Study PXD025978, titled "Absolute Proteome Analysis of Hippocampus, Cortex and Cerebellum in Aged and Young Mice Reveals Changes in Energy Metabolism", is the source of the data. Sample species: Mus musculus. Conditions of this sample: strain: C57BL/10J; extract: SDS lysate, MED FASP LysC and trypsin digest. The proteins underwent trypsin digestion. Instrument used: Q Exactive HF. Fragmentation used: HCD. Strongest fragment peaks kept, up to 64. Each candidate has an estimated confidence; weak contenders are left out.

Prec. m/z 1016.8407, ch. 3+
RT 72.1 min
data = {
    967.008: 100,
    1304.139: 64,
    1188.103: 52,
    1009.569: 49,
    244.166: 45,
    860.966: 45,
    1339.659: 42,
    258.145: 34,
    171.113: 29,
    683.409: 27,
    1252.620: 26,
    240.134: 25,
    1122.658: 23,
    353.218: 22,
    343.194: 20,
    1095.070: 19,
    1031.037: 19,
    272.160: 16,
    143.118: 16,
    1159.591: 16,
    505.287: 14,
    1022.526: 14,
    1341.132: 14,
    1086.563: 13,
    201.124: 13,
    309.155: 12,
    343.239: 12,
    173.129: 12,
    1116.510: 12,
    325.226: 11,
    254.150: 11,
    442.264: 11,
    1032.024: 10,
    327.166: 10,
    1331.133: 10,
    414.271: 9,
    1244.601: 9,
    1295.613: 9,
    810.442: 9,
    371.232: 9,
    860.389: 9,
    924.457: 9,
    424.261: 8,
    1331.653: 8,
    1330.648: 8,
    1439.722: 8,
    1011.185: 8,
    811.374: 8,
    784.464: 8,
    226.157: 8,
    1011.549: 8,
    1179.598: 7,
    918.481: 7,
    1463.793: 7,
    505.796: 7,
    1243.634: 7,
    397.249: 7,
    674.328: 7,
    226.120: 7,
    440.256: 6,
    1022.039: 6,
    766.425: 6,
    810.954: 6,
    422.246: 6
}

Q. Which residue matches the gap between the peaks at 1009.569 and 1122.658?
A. Measured gap 113.089 versus residue mass 113.084: a match to leucine or isoleucine (L/I).

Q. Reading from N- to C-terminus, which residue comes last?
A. Lysine, i.e. K.

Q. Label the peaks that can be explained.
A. {"y2": 244.17, "y6": 683.41, "y7": 784.46, "y10": 1009.57, "y10^2+": 505.29, "y11": 1122.66, "y14": 1463.79, "y15^2+": 810.44, "y16^2+": 860.97, "y17^2+": 918.48, "y18^2+": 967.01, "y19^2+": 1031.04, "y20^2+": 1095.07, "y21^2+": 1159.59, "y22^2+": 1188.10, "y23^2+": 1252.62, "y24^2+": 1304.14, "y25^2+": 1339.66, "y27^2+": 1439.72, "b2": 171.11, "b3": 258.15, "b4": 371.23, "b5": 442.26, "b7": 674.33, "b9": 860.39, "b11": 1116.51, "y2-H2O": 226.16, "y19-H2O^2+": 1022.04, "y19-NH3^2+": 1022.53, "y20-NH3^2+": 1086.56, "y22-NH3^2+": 1179.60, "y23-H2O^2+": 1243.63, "y24-NH3^2+": 1295.61, "y25-H2O^2+": 1330.65, "y25-NH3^2+": 1331.13, "b3-H2O": 240.13, "b4-H2O": 353.22, "b5-H2O": 424.26, "a2": 143.12, "a5": 414.27, "int SL-CO": 173.13, "int SL": 201.12, "int QP": 226.12, "int ASL-H2O": 254.15, "int ASL": 272.16, "int TPQ-H2O": 309.16, "int TPQ": 327.17, "int PQTL": 440.26}

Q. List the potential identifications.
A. VASLACEGEQQPDTRPEDLPGATPQTLPK
Probability correct: 0.99

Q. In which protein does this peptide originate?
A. Protein piccolo (Pclo, Q9QYX7), residues 1217 to 1245.